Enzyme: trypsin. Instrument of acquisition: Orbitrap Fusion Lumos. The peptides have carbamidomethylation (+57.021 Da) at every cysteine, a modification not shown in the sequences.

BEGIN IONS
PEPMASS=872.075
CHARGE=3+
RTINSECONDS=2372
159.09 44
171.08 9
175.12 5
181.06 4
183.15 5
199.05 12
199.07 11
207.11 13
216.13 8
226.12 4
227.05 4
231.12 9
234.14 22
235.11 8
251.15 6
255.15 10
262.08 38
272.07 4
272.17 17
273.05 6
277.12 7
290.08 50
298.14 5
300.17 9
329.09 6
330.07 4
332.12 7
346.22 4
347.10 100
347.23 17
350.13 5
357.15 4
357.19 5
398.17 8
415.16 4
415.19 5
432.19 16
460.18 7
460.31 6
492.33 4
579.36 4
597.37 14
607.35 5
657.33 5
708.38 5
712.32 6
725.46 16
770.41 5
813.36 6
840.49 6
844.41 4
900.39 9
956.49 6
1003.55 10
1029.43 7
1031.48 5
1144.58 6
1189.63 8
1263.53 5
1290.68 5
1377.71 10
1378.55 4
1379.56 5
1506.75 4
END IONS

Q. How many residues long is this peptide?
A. Residue count: 21.

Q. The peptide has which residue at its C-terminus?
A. K = lysine.

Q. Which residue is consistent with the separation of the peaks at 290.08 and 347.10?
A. A gap of 57.02 fits glycine (G), residue mass 57.02.

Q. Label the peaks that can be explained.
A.
ion	m/z
y2	234.14
y3	347.23
y4	460.31
y5	597.37
y6	725.46
y7	840.49
y8	1003.55
y9	1189.63
y10	1290.68
y11	1377.71
y12	1506.75
b2	290.08
b3	347.10
b4	460.18
y2-H2O	216.13
y5-H2O	579.36
b2-H2O	272.07
b3-H2O	329.09
a2	262.08
a4	432.19
int(SF-CO)	207.11
int(SF)	235.11
int(HI)	251.15
int(IW-CO)	272.17
int(FE)	277.12
int(IW)	300.17
int(DSF-H2O)	332.12
int(DSF)	350.13
int(GIW)	357.19
int(WLD)	415.19
int(KHIL)	492.33
imm. W	159.09

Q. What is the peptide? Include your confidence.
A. CEGIWLDSFESTWYDKHILSK - firm

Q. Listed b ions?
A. b2, b3 and b4.

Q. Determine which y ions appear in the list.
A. y2, y3, y4, y5, y6, y7, y8, y9, y10, y11 and y12.

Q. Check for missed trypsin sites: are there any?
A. Yes; the enzyme missed 1, after K16.

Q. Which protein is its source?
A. Phosphodiesterase (Fjoh_0351, A5FN29), residues 136 to 156.